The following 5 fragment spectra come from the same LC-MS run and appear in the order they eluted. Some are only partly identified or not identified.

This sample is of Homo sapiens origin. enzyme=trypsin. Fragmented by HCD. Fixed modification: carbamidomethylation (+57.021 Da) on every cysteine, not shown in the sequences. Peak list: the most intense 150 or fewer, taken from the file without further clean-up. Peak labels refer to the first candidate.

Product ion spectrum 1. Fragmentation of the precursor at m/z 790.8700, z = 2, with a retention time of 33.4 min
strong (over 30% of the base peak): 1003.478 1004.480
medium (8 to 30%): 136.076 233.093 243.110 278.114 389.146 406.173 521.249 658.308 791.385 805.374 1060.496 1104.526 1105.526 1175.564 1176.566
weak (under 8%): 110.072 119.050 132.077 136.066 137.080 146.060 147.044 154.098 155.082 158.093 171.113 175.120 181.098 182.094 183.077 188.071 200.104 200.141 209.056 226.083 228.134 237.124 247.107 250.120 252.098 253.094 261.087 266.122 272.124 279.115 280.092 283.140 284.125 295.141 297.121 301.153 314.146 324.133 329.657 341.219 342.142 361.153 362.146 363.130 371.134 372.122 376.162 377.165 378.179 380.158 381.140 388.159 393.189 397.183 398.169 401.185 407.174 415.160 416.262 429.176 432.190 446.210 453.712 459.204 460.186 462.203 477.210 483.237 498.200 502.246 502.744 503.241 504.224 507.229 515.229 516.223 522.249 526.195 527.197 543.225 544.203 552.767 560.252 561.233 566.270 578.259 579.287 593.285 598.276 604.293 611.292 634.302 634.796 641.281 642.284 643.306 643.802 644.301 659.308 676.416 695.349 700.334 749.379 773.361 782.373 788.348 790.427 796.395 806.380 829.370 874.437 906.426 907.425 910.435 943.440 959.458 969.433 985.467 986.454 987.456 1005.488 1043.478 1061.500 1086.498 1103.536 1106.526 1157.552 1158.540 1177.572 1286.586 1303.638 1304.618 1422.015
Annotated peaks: 110.072 Imm-H, 136.076 Imm-Y, 137.080 Imm-Y+i, 158.093 y_1-NH3, 175.120 y_1, 200.104 internal QA, 243.110 internal NQ, 250.120 a_2, 261.087 b_2-NH3, 278.114 b_2, 279.115 b_2+i, 283.140 internal QAT-H2O, 301.153 internal QAT, 314.146 internal NQA, 378.179 a_3, 388.159 b_3-H2O, 389.146 b_3-NH3, 406.173 b_3, 407.174 b_3+i, 459.204 b_4-H2O, 460.186 b_4-NH3, 477.210 b_4, 502.246 y_7²⁺, 502.744 y_7²⁺+i, 503.241 y_7²⁺+2i, 515.229 internal TFHQ(+0.98), 552.767 y_8²⁺, 560.252 b_5-H2O, 561.233 b_5-NH3, 578.259 b_5, 643.306 y_10-H2O²⁺, 643.802 y_10-NH3²⁺, 644.301 y_10-NH3²⁺+i, 700.334 y_11-H2O²⁺, 985.467 y_7-H2O, 986.454 y_7-NH3, 987.456 y_7-NH3+i, 1003.478 y_7, 1004.480 y_7+i, 1005.488 y_7+2i, 1104.526 y_8, 1105.526 y_8+i, 1106.526 y_8+2i, 1157.552 y_9-H2O, 1158.540 y_9-NH3, 1175.564 y_9, 1176.566 y_9+i, 1177.572 y_9+2i, 1286.586 y_10-NH3
First choice: YNQATQTFHQ(+0.98)WR 0.75; else YNQATQ(+0.98)TFHQWR 0.15
Protein's organism: Homo sapiens

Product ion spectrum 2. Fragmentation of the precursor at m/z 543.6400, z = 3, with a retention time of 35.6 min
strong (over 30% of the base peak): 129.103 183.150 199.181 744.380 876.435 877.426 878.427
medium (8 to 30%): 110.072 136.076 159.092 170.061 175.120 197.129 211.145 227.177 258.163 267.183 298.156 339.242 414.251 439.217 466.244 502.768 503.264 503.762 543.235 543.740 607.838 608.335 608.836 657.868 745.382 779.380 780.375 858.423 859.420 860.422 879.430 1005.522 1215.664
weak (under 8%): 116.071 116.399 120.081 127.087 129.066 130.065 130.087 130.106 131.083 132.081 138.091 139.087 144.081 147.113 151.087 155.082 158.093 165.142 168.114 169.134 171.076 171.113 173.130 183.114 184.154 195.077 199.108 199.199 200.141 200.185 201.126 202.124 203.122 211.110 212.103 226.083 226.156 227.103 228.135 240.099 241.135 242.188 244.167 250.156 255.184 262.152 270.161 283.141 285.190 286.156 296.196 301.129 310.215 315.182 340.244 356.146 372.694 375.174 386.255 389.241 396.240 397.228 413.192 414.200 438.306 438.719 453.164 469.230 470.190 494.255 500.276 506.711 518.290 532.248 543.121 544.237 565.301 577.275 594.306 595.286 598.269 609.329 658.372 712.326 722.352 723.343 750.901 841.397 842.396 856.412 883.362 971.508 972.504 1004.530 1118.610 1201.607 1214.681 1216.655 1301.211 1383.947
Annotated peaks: 120.081 Imm-F, 158.093 b_2²⁺, 159.092 Imm-W, 175.120 y_1, 262.152 y_2, 283.141 internal PGQ, 298.156 b_2-NH3, 310.215 internal VPI, 315.182 b_2, 339.242 internal PIK, 340.244 internal PIK+i, 386.255 a_3, 396.240 b_3-H2O, 397.228 b_3-NH3, 414.251 b_3, 439.217 y_8²⁺, 466.244 y_4, 494.255 y_9-H2O²⁺, 503.264 y_9²⁺, 503.762 y_9²⁺+i, 577.275 y_5-H2O, 595.286 y_5, 608.335 y_11²⁺, 608.836 y_11²⁺+i, 657.868 y_12²⁺, 658.372 y_12²⁺+i, 723.343 y_6, 750.901 y_13²⁺, 780.375 y_7, 877.426 y_8, 878.427 y_8+i, 879.430 y_8+2i, 1005.522 y_9, 1118.610 y_10, 1215.664 y_11
First choice: KWVPIKPGQQ(+0.98)GFSR 0.65; else KWVPIKPGQ(+0.98)QGFSR 0.25
Protein's organism: Homo sapiens

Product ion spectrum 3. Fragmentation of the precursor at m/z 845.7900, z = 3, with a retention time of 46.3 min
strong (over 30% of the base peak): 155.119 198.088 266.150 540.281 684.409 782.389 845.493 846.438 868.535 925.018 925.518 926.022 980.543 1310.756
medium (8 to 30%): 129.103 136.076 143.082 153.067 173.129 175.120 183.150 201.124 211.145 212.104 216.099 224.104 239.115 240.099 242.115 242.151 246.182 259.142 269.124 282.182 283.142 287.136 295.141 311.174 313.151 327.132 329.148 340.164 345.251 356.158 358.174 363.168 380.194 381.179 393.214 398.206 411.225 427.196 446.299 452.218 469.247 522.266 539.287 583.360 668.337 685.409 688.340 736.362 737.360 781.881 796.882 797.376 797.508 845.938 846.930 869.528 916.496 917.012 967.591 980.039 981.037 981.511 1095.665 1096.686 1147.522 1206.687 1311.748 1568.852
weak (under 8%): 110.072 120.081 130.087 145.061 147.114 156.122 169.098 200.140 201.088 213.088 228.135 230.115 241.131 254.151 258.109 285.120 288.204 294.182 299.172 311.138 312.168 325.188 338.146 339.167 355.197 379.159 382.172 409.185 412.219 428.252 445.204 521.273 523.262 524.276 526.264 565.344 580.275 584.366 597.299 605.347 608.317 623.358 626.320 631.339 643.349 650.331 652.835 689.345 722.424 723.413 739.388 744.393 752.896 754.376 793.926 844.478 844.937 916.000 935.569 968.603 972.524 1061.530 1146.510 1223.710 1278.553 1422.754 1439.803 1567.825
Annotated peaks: 110.072 Imm-H, 129.103 y_1-H2O, 130.087 y_1-NH3, 145.061 b_2, 147.114 y_1, 173.129 y_3²⁺, 198.088 b_3-H2O, 212.104 internal SAA-H2O, 216.099 b_3, 230.115 internal SAA, 246.182 y_2, 259.142 a_4, 269.124 b_4-H2O, 282.182 internal PLA, 287.136 b_4, 299.172 internal QVA, 311.138 internal AEQ-H2O, 329.148 internal AEQ, 340.164 b_5-H2O, 345.251 y_3, 358.174 b_5, 411.225 internal PLAE, 427.196 b_6-H2O, 445.204 b_6, 446.299 y_4, 539.287 internal PLAEQ, 540.281 b_7-H2O, 565.344 y_5-H2O, 583.360 y_5, 584.366 y_5+i, 626.320 internal PLAEQS, 668.337 b_8-H2O, 684.409 y_6, 685.409 y_6+i, 868.535 y_8, 916.496 y_17-NH3²⁺, 925.018 y_17²⁺, 925.518 y_17²⁺+i, 926.022 y_17²⁺+2i, 967.591 y_9, 968.603 y_9+i, 980.039 y_18-H2O²⁺, 980.543 y_18-NH3²⁺, 981.037 y_18-NH3²⁺+i, 1095.665 y_10, 1206.687 y_11-NH3, 1223.710 y_11, 1310.756 y_12, 1311.748 y_12+i
First choice: GSAAASLQPLAEQSQQVALTHTVVK with an M+1 precursor 0.65; else GSAAASLQPLAEQ(+0.98)SQQVALTHTVVK 0.20; else GSAAASLQ(+0.98)PLAEQSQQVALTHTVVK 0.05
Protein's organism: Homo sapiens

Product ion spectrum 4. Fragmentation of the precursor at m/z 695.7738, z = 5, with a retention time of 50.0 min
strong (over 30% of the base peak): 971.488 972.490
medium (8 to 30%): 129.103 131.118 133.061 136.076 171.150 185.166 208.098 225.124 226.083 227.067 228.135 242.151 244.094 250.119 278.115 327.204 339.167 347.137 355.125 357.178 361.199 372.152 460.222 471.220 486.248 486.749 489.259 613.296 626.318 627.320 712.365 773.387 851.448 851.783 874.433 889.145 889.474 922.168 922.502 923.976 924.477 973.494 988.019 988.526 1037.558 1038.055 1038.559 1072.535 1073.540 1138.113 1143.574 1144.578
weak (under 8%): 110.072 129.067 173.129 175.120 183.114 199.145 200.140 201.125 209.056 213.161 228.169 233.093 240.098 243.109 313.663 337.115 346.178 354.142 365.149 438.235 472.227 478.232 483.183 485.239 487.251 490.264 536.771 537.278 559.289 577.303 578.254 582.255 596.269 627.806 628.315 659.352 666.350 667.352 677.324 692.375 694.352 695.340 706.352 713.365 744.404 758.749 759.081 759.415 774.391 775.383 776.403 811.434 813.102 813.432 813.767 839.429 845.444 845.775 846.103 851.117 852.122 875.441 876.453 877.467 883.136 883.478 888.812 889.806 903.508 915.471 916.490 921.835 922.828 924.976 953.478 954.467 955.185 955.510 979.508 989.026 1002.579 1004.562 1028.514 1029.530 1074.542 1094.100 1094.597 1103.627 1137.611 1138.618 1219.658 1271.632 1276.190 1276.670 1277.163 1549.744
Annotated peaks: 110.072 Imm-H, 136.076 Imm-Y, 171.150 internal VV-CO, 173.129 internal SI-CO, 175.120 y_1, 183.114 internal SI-H2O, 185.166 internal VI-CO, 199.145 internal VV, 200.140 internal QV-CO, 201.125 internal SI, 213.161 internal VI, 225.124 b_2-NH3, 228.135 internal QV, 228.169 internal VK, 242.151 b_2, 243.109 internal NQ, 244.094 internal QD, 250.119 internal NY-CO, 278.115 internal NY, 313.663 y_4²⁺, 327.204 internal QVV, 339.167 b_3-H2O, 346.178 internal PTF, 347.137 internal NYS-H2O, 357.178 b_3, 361.199 y_2, 365.149 internal NYS, 372.152 internal QDQ, 471.220 internal DQQV, 472.227 internal DQQV+i, 478.232 internal INYS, 485.239 b_4, 486.248 y_7²⁺, 486.749 y_7²⁺+i, 487.251 y_7²⁺+2i, 489.259 y_3, 490.264 internal VINY, 536.771 y_8²⁺, 596.269 b_5-NH3, 613.296 b_5, 626.318 y_4, 627.320 y_4+i, 627.806 y_10-NH3²⁺, 692.375 prec-NH3⁵⁺, 712.365 b_6, 713.365 b_6+i, 758.749 y_19³⁺, 759.081 y_19³⁺+i, 759.415 y_19³⁺+2i, 773.387 y_5, 774.391 y_5+i, 811.434 b_7, 813.102 y_20³⁺, 813.432 y_20³⁺+i, 813.767 y_20³⁺+2i, 851.117 y_21³⁺, 851.448 y_21³⁺+i, 851.783 y_21³⁺+2i, 852.122 y_21³⁺+3i, 874.433 y_6, 875.441 y_6+i, 888.812 y_22³⁺, 889.145 y_22³⁺+i, 889.474 y_22³⁺+2i, 889.806 y_22³⁺+3i, 921.835 y_23³⁺, 922.168 y_23³⁺+i, 922.502 y_23³⁺+2i, 922.828 y_23³⁺+3i, 923.976 y_15²⁺, 924.477 y_15²⁺+i, 924.976 y_15²⁺+2i, 953.478 y_7-H2O, 954.467 y_7-NH3, 971.488 y_7, 972.490 y_7+i, 973.494 y_7+2i, 979.508 y_16-NH3²⁺, 988.019 y_16²⁺, 988.526 y_16²⁺+i, 989.026 y_16²⁺+2i, 1037.558 y_17²⁺, 1038.055 y_17²⁺+i, 1038.559 y_17²⁺+2i, 1072.535 y_8, 1073.540 y_8+i, 1074.542 y_8+2i, 1094.100 y_18²⁺, 1094.597 y_18²⁺+i, 1137.611 y_19²⁺, 1138.113 y_19²⁺+i, 1138.618 y_19²⁺+2i, 1143.574 y_9, 1144.578 y_9+i, 1271.632 y_10
First choice: LQDQQVVINYSIVKGLKYNQATPTFHQWR 0.99
Intensity explained: 76%
Protein's organism: Homo sapiens
Stretches of unproven order: L1-Q2, G15-N19

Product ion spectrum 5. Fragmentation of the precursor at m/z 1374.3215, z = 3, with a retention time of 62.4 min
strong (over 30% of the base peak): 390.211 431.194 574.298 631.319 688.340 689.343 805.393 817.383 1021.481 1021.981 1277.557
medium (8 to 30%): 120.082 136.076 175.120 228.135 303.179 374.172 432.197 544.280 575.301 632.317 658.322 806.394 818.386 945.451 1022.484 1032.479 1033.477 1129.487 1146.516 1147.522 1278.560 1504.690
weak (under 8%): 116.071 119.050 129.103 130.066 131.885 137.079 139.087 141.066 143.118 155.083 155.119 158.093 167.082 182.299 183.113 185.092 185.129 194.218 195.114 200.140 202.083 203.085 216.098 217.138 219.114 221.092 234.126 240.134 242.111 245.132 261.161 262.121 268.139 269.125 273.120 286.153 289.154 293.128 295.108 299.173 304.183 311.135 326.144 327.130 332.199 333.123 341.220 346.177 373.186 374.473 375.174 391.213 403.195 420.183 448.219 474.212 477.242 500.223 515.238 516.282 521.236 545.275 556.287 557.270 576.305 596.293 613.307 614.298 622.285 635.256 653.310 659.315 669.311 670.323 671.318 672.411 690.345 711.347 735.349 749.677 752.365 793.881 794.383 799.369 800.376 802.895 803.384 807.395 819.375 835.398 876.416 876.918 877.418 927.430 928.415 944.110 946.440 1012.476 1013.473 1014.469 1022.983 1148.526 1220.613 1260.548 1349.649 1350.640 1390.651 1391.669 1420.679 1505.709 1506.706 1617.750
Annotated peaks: 120.082 Imm-F, 136.076 Imm-Y, 137.079 Imm-Y+i, 155.083 internal GP, 158.093 y_1-NH3, 167.082 internal PS-H2O, 175.120 y_1, 183.113 a_2, 185.092 internal PS, 185.129 internal AL, 200.140 internal LN-CO, 202.083 internal SN, 203.085 internal AM, 216.098 internal SQ, 217.138 internal ML-CO, 219.114 internal FA, 221.092 internal YG, 228.135 internal LN, 234.126 internal NF-CO, 245.132 internal ML, 261.161 internal LF, 262.121 internal NF, 273.120 internal SNA, 286.153 y_2-NH3, 299.173 internal ALN, 303.179 y_2, 304.183 y_2+i, 332.199 internal LFA, 333.123 internal MNS, 341.220 internal LNI, 346.177 a_3, 373.186 y_3-NH3, 374.172 b_3, 375.174 b_3+i, 390.211 y_3, 391.213 y_3+i, 431.194 b_4, 432.197 b_4+i, 448.219 internal YGLN, 477.242 y_4, 516.282 a_5, 544.280 b_5, 556.287 y_5-H2O, 557.270 y_5-NH3, 574.298 y_5, 575.301 y_5+i, 576.305 y_5+2i, 613.307 y_6-H2O, 614.298 y_6-NH3, 631.319 y_6, 632.317 y_6+i, 658.322 b_6, 670.323 y_7-H2O, 671.318 y_7-NH3, 688.340 y_7, 689.343 y_7+i, 690.345 y_7+2i, 752.365 b_14-H2O²⁺, 799.369 y_8-H2O, 800.376 y_8-H2O+i, 802.895 b_15-H2O²⁺, 803.384 b_15-NH3²⁺, 805.393 b_7, 806.394 b_7+i, 807.395 b_7+2i, 817.383 y_8, 818.386 y_8+i, 927.430 y_9-H2O, 928.415 y_9-NH3, 945.451 y_9, 946.440 b_9-NH3, 1012.476 b_19-H2O²⁺, 1021.481 b_19²⁺, 1021.981 b_19²⁺+i, 1022.484 b_19²⁺+2i, 1022.983 b_19²⁺+3i, 1032.479 y_10, 1033.477 y_10+i, 1129.487 y_11-NH3, 1146.516 y_11, 1147.522 y_11+i, 1148.526 y_11+2i, 1277.557 y_12, 1278.560 y_12+i, 1349.649 b_12, 1390.651 y_13, 1420.679 b_13, 1504.690 y_14
First choice: (-17.03)-QVYGLNFASKEEATTFSNAMLFALNIMNSQEGGPSSQR 0.99
Intensity explained: 89%
Protein's organism: Homo sapiens
Stretches of unproven order: Q1-Y3, A8-E12, T14-A19, M20-L24